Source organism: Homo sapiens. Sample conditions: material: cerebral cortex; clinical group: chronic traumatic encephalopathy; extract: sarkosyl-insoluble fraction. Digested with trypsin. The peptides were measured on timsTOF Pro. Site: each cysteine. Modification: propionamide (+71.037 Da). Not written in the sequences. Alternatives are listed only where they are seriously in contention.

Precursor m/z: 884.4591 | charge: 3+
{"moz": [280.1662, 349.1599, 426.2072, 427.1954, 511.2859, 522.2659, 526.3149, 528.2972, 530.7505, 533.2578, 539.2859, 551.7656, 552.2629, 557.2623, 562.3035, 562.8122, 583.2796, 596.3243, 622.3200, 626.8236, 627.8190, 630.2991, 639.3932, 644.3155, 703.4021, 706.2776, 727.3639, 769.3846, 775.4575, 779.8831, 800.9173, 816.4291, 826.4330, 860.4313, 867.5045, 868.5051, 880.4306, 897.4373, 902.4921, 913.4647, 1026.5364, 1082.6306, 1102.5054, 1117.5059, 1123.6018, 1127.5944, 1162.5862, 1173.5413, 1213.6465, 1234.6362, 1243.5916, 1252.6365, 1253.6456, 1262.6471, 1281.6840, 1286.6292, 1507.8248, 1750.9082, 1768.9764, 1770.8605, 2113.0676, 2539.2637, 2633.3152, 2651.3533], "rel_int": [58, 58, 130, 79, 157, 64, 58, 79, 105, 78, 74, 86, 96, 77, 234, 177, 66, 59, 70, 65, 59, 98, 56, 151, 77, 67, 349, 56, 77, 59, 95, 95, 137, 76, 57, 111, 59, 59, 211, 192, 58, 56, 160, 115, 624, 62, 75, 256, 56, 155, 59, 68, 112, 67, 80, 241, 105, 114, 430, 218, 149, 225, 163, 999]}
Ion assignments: 349.1599 is y2 +CR; 557.2623 is y4 +HA; 727.3639 is y6 +GI; 826.4330 is y7 +V; 913.4647 is y8 +S; 1026.5364 is y9 +L; 1123.6018 is y10 +P; 562.3035 is y10^2; 1252.6365 is y11 +E; 626.8236 is y11^2; 2113.0676 is y19; 539.2859 is b5; 1102.5054 is b10; 1173.5413 is b11 +A; 1286.6292 is b12 +L; 1234.6362 is y11-18; 622.3200 is b6-18; 769.3846 is b7-18; 511.2859 is a5; 2651.3533 is precursor
Proposed sequence: LPDNVTFEEGALIEPLSVGIHACR
Confidence in the match: very high
Theoretical neutral mass: 2650.3425 Da
Precursor mass error: +4.9 ppm
Intensity explained: 48%
Cleavages seen: 12 of 23
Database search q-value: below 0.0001
Species: Homo sapiens
Order taken from the database: L1-V5, T6-G10, G19-I20, H21-A22, C23-R24